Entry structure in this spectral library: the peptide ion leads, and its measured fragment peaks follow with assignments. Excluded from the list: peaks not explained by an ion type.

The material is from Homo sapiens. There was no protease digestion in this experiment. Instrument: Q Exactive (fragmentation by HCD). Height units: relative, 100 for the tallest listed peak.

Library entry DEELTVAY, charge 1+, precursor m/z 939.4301
171.112 = 4 int. VA
173.128 = 6 int. TV-CO
182.081 = 4 y1
197.128 = 6 int. LT-H2O
201.123 = 11 int. TV
215.139 = 8 int. LT
217.082 = 10 a2
225.123 = 4 int. EL-H2O
243.134 = 7 int. EL
245.077 = 43 b2
253.118 = 15 y2
259.092 = 13 int. EE
272.160 = 8 int. TVA
326.171 = 21 int. ELT-H2O
344.181 = 6 int. ELT
346.124 = 6 a3
354.166 = 6 int. EEL-H2O
372.176 = 8 int. EEL
374.119 = 100 b3
453.234 = 4 y4
459.208 = 6 a4
469.193 = 6 b4-H2O
487.203 = 28 b4
570.240 = 85 b5-H2O
588.250 = 29 b5
669.308 = 35 b6-H2O
687.320 = 5 b6
740.344 = 7 b7-H2O
758.356 = 5 b7
Est. probability: 0.99

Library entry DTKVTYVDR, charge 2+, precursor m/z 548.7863
136.075 = 10 Imm-Y
175.119 = 24 y1
189.087 = 11 a2
201.124 = 4 int. VT
212.139 = 5 int. TK-H2O
217.082 = 7 b2
230.150 = 14 int. TK
265.119 = 3 int. TY
290.146 = 3 y2
327.166 = 8 y5++
329.219 = 5 int. TKV
345.177 = 8 b3
389.214 = 5 y3
426.234 = 8 b4-H2O
432.236 = 5 y7-NH3++
440.748 = 27 y7++
444.245 = 18 b4
491.271 = 20 y8++
539.779 = 8 prec-H2O++
540.269 = 5 prec-NH3++
552.277 = 15 y4
635.314 = 3 y5-H2O
653.325 = 100 y5
734.377 = 3 y6-H2O
752.393 = 90 y6
880.488 = 13 y7
Est. probability: 0.99

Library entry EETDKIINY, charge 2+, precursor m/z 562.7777
136.075 = 100 Imm-Y
182.081 = 54 y1
217.082 = 5 int. TD
228.134 = 10 int. IN
231.097 = 32 a2
241.082 = 22 b2-H2O
244.128 = 9 int. DK
259.092 = 15 b2
278.113 = 4 y2-H2O
279.097 = 24 y2-NH3
296.124 = 25 y2
327.165 = 5 int. TDK-H2O
342.129 = 5 b3-H2O
345.176 = 8 int. TDK
357.212 = 5 int. DKI
458.260 = 17 int. TDKI
470.295 = 5 int. DKII
585.250 = 12 b5-H2O
603.263 = 5 b5
698.335 = 50 b6-H2O
716.343 = 14 b6
765.412 = 8 y6
811.419 = 18 b7-H2O
829.428 = 11 b7
866.462 = 17 y7
925.463 = 6 b8-H2O
926.445 = 12 b8-NH3
943.471 = 4 b8
Est. probability: 0.99